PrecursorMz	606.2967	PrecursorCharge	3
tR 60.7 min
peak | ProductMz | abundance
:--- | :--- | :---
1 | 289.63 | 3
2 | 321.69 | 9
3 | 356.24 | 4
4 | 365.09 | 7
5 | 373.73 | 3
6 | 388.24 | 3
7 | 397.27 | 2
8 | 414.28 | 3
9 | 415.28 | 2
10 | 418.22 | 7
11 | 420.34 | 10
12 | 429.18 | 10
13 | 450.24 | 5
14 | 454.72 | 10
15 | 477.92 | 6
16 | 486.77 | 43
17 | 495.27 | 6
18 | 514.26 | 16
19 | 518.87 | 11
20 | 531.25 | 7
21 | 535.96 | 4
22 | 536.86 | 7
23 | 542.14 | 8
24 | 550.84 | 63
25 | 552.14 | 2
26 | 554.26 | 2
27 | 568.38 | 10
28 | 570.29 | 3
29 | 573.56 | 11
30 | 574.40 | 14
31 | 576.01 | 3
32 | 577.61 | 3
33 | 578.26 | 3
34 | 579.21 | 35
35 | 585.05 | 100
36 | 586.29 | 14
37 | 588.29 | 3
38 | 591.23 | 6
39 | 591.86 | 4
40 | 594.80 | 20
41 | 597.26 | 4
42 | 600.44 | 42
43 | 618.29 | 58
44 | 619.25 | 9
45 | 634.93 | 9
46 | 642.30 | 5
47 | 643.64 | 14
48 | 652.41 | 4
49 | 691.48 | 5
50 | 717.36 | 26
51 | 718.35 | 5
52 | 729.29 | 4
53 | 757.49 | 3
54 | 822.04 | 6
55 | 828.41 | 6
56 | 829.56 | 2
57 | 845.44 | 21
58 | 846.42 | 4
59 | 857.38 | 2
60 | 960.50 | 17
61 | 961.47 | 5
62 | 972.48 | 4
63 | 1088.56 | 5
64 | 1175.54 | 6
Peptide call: [TMT6plex]-M[Oxidation]HQSQDQVSLNER
Assignment confidence: 0.99
Next best: none
Modifications: a TMT 6/10/11-plex tag on the N-terminus and oxidation on M1
Error: -3.0 ppm
Cleavages seen: 11 of 12
Species: Rattus norvegicus
Neutral mass: 1815.868 Da
Termini: one end was not made by the enzyme
Annotation: y3 +NER (418.22) | y4 +L (531.25) | y5 +S (618.29) | y6 +V (717.36) | y7 +Q (845.44) | y8 +D (960.50) | y9 +Q (1088.56) | y10 +S (1175.54) | y10++ (588.29) | y11++ +Q (652.41) | b2 +[TMT6plex]-M[Oxidation]H (514.26) | b3 +Q (642.30) | b3++ (321.69) | b4 +S (729.29) | b5 +Q (857.38) | b5++ (429.18) | b6 +D (972.48) | b6++ (486.77) | b7++ +Q (550.84) | b11++ (757.49) | b12++ +E (822.04) | y7-NH3 (828.41) | b5-H2O++ (420.34) | b9-H2O++ (634.93) | b7-H2O++ or b7-NH3++ (542.14) | y5 iso1 (619.25) | y6 iso1 (718.35) | y7-NH3 iso1 (829.56) | y7 iso1 (846.42) | y8 iso1 (961.47)

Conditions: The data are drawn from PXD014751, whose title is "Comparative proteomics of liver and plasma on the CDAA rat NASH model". The sample material stems from Rattus norvegicus. Experimental condition: strain: Han Wistar (RjHan:WI); time: 12 weeks on diet; diet: CDAA and CSAA animals mixed in one TMT plex. Proteolysis: trypsin. These are CID spectra acquired on Orbitrap Fusion Lumos. Fragment m/z values are accurate only to about 0.5.